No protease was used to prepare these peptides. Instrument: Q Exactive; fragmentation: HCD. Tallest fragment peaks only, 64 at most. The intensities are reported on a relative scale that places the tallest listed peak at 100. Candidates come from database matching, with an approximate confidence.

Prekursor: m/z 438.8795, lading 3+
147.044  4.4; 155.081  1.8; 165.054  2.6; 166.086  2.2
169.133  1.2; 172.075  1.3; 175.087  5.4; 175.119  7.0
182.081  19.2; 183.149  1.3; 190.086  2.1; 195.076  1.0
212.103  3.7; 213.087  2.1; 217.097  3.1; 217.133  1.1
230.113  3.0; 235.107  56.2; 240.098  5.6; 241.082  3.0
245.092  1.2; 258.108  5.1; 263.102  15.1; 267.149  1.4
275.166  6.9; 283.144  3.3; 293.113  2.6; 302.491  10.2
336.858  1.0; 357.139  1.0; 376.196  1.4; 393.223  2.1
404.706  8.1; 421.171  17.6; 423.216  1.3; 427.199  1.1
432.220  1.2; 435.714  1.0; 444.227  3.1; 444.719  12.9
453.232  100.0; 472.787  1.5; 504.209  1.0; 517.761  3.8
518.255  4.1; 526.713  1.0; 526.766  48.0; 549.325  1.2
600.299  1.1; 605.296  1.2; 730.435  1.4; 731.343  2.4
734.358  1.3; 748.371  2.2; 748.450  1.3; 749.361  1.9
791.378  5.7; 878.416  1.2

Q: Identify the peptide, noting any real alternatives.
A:
  DFFPGSDRFAR: 0.99

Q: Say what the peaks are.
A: {"175.119": "y1", "393.223": "y3", "549.325": "y4", "275.166": "y4++", "376.196": "y6++", "404.706": "y7++", "453.232": "y8++", "302.491": "y8+++", "526.766": "y9++", "600.299": "y10++", "263.102": "b2", "734.358": "y6-NH3", "791.378": "y7-NH3", "444.227": "y8-H2O++", "444.719": "y8-NH3++", "517.761": "y9-H2O++", "518.255": "y9-NH3++", "245.092": "b2-H2O", "235.107": "a2", "155.081": "int. PG", "357.139": "int. PGSD"}